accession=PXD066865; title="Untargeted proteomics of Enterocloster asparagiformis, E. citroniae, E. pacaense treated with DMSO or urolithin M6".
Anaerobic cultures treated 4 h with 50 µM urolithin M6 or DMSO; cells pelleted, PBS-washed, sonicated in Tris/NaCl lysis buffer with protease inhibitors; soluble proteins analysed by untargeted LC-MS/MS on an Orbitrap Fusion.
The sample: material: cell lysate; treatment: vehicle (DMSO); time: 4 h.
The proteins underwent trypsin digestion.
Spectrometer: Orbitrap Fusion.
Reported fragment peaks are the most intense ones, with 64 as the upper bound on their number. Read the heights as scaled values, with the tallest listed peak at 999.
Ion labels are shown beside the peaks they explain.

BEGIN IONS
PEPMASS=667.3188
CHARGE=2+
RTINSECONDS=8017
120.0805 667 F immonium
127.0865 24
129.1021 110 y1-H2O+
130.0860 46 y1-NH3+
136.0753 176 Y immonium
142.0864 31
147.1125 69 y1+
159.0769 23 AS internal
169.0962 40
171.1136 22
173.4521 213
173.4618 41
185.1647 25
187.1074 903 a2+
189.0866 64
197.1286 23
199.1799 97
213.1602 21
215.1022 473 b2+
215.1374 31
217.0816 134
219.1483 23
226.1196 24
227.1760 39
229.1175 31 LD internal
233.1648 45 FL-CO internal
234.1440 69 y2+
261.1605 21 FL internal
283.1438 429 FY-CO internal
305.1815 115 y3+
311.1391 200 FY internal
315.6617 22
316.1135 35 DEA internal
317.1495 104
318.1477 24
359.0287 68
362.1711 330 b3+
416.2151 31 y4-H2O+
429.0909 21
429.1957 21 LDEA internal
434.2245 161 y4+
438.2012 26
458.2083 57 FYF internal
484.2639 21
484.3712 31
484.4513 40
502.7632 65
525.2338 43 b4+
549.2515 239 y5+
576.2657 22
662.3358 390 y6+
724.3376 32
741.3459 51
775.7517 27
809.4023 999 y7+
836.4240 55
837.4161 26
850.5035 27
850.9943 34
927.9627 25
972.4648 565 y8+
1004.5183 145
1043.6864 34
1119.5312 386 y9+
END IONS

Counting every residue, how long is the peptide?
It contains 11 residues.

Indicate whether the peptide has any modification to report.
No, none.

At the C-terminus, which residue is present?
K (lysine).

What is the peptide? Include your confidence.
{"DVFYFLDEASK": "almost certain, 99%"}

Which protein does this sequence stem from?
Replication-associated recombination protein RarA (ABID13_003153, A0A3E2VKN9, Enterocloster citroniae), residues 154 to 164; number of other genes with the same peptide: 1.

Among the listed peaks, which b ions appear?
b2, b3 and b4.

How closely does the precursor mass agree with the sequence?
The m/z calculates to 667.3192, so the error is -0.6 ppm.

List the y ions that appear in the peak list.
y1, y2, y3, y4, y5, y6, y7, y8 and y9.